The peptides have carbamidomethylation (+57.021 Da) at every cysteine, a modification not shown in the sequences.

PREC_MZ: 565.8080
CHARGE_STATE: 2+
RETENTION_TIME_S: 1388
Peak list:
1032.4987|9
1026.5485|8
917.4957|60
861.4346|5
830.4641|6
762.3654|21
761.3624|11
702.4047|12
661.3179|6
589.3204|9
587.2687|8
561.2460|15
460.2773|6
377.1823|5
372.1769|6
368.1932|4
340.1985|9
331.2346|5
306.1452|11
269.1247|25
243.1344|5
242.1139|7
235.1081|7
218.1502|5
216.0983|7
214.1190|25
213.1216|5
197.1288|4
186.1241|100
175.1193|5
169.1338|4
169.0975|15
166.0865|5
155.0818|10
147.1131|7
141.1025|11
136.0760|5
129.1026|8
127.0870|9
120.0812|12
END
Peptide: NVSQLEEIAK
Assignment confidence: 99%
PTMs: none; Share of listed intensity explained: 53%; Backbone bonds with an ion: 8 of 9; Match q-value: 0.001; Measured neutral mass: 1129.601 Da
Fragment matches: 147.1131: y1; 218.1502: y2; 331.2346: y3; 460.2773: y4; 589.3204: y5; 702.4047: y6; 830.4641: y7; 917.4957: y8; 214.1190: b2; 129.1026: y1-18; 186.1241: a2; 216.0983: internal-SQ; 243.1344: internal-LE; 372.1769: internal-LEE

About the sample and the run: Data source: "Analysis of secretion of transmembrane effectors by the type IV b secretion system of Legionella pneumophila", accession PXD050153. Sample from Legionella pneumophila. Protease for the digest: trypsin. Peptides were fragmented with HCD and the spectra were recorded on Q Exactive.